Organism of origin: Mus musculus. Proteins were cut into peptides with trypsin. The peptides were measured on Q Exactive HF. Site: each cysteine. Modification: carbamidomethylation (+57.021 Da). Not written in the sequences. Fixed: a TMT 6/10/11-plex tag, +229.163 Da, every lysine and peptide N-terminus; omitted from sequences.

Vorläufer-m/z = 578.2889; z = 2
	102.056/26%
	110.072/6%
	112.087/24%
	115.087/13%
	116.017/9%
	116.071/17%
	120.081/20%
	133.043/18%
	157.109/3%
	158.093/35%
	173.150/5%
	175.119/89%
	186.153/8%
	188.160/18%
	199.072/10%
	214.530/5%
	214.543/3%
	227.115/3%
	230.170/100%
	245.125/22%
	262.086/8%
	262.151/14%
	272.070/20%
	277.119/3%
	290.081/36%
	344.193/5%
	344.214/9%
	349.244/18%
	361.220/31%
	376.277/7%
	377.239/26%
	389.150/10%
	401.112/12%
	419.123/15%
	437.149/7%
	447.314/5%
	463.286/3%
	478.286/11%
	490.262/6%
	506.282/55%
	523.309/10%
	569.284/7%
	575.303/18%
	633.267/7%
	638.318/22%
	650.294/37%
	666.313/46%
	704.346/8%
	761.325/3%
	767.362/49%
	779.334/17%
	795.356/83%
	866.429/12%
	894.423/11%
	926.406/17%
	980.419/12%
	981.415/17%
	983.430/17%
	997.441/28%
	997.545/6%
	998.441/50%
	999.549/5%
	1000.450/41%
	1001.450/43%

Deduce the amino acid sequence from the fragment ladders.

The precursor ion (m/z 578.2889, charge 2+) has a neutral mass of 1154.563 Da.

y ladder from the C-terminus, baseline water + proton = 19.018:
y1 175.119: +156.101 = R
y2 262.151: +87.032 = S
y3 361.220: +99.069 = V
y4 490.262: +129.042 = E
y5 650.294: +160.032 = C(+57.02)
y6 779.334: +129.040 = E
Intact peptide (MH+) less the final y ion: 376.24 = F with the terminal +229.16

b ladder, read from the N-terminal end, beginning with a proton (1.007):
b1 377.239: +376.232 = F with the terminal +229.16
b2 506.282: +129.043 = E
b3 666.313: +160.031 = C(+57.02)
b4 795.356: +129.043 = E
b5 894.423: +99.067 = V
Final b -> MH+ less water: 243.14 = maybe R + S; order not shown

Spectrum assigned to FECEVSR (calc. 1154.559 Da).

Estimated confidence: 0.99
Explained peaks: 102.056 Imm-E, 112.087 Imm-R-NH3, 120.081 Imm-F, 133.043 Imm-C(cam), 157.109 y1-H2O, 158.093 y1-NH3, 175.119 y1, 230.170 intact tag, 245.125 y2-NH3, 262.086 internal EC-CO, 262.151 y2, 272.070 internal EC-H2O, 290.081 internal EC, 344.193 y3-NH3, 349.244 a1, 361.220 y3, 377.239 b1, 389.150 internal CEV, 401.112 internal ECE-H2O, 419.123 internal ECE, 478.286 a2, 490.262 y4, 506.282 b2, 569.284 precursor-H2O 2+, 633.267 y5-NH3, 638.318 a3, 650.294 y5, 666.313 b3, 761.325 y6-H2O, 767.362 a4, 779.334 y6, 795.356 b4, 866.429 a5, 894.423 b5